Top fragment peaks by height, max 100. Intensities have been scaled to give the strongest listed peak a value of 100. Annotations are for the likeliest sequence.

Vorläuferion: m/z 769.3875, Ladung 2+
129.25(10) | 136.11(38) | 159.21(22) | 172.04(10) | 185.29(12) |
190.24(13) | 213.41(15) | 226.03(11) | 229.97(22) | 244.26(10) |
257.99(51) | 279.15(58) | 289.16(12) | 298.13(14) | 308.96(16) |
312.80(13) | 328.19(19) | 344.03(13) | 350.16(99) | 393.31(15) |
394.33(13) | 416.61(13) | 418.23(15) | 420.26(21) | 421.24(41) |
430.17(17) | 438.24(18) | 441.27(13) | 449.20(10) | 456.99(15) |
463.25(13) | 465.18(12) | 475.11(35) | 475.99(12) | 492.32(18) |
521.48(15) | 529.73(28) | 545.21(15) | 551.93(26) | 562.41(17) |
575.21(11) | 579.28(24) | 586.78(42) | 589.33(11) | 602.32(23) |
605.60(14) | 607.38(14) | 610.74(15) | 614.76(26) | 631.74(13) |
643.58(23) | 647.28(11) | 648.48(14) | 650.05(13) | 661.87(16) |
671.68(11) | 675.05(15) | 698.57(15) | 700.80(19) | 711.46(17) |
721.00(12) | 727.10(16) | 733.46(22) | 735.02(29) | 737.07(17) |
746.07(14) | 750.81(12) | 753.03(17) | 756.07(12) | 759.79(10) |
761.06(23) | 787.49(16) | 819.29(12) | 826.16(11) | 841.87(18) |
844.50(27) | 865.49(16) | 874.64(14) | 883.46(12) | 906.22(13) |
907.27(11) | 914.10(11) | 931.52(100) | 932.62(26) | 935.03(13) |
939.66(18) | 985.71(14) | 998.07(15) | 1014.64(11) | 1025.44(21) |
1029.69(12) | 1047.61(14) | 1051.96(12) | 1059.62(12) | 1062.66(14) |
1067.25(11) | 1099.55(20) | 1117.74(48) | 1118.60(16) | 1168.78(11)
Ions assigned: y(8) at 787.49; y(9) at 874.64; y(10) at 931.52; y(11) at 1117.74; b(2) at 279.15; b(3) at 350.16; b(4) at 421.24; b(5) at 607.38; b(5)-H2O at 589.33; a(5) at 579.28; imm W at 159.21; y(10) iso1 at 932.62; y(11) iso1 at 1118.60
Assignment: YDAAWGSAQLSAAVK, high, 98%
PTMs: none
Monoisotopic mass: 1536.7573 Da
Mass error: +2.1 ppm
Cleavages seen: 6 of 14
Protein match: Porin (KEC54_17605, A0A1P8QSD2)
Residues: 281-295
Taxon: Methylorubrum extorquens
Measured neutral mass: 1536.760 Da

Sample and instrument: This sample is of Methylorubrum extorquens PA1 origin. Conditions of this sample: strain: PA1; material: bacterial cells; setting: in planta (Arabidopsis thaliana phyllosphere). Cleavage enzyme: trypsin. Fragmentation was carried out by HCD, with Orbitrap Fusion as the instrument. Fragment tolerance: 0.5 m/z.